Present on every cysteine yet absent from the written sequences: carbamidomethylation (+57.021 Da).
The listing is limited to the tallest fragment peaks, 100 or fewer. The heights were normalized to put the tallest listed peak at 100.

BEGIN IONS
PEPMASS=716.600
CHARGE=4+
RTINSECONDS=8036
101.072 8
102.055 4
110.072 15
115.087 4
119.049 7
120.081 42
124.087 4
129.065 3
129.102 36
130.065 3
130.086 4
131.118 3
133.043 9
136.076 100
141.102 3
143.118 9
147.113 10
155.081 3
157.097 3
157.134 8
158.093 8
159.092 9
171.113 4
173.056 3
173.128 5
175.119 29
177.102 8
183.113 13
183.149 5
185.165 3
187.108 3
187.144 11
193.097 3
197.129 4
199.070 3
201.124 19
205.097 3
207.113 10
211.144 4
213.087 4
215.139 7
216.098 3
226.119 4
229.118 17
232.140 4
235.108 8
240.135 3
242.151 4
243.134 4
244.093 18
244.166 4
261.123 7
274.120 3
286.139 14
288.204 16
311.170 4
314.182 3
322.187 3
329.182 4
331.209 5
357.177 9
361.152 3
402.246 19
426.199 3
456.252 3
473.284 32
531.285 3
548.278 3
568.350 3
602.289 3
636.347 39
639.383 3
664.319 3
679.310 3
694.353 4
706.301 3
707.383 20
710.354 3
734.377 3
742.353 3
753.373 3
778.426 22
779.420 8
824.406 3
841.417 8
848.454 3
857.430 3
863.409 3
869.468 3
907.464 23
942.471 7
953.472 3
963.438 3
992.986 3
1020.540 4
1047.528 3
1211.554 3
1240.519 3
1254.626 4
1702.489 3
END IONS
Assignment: LDGALCSYTEKDKQAYLEAAYAAGVR, 90%
Explained intensity: 59%
Bonds covered: 12 of 25
From protein: Uridine phosphorylase 1 (UPP1, Q16831)
Protein positions: 220-245
Taxon: Homo sapiens
Residues the ladder does not order: L1-D2, L5-Y16, G24-V25
Explained peaks:
Imm-Q: 101.072
Imm-E: 102.055
internal GA: 129.065
internal GV-28: 129.102
Imm-C(cam): 133.043
Imm-Y: 136.076
internal GV: 157.097
y1-17: 158.093
internal DG: 173.056
y1: 175.119
a2: 201.124
internal AY-28: 207.113
internal LE-28: 215.139
b2: 229.118
internal AY: 235.108
internal GAL: 242.151
internal LE: 243.134
internal DGA: 244.093
internal LC: 274.120
b3: 286.139
y3-17: 314.182
a4: 329.182
y3: 331.209
b4: 357.177
internal LCS: 361.152
y4: 402.246
y5-17: 456.252
y5: 473.284
y6: 636.347
y7: 707.383
y8: 778.426
y9: 907.464
y10: 1020.540

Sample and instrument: The sample was taken from Homo sapiens. Recorded for this sample: strain: primary human umbilical vein endothelial cells (HUVEC); material: cells; extract: nuclear protein fraction; treatment: untreated control; method: Q Exactive, data-dependent label-free. The protease used was trypsin. Ions fragmented via HCD.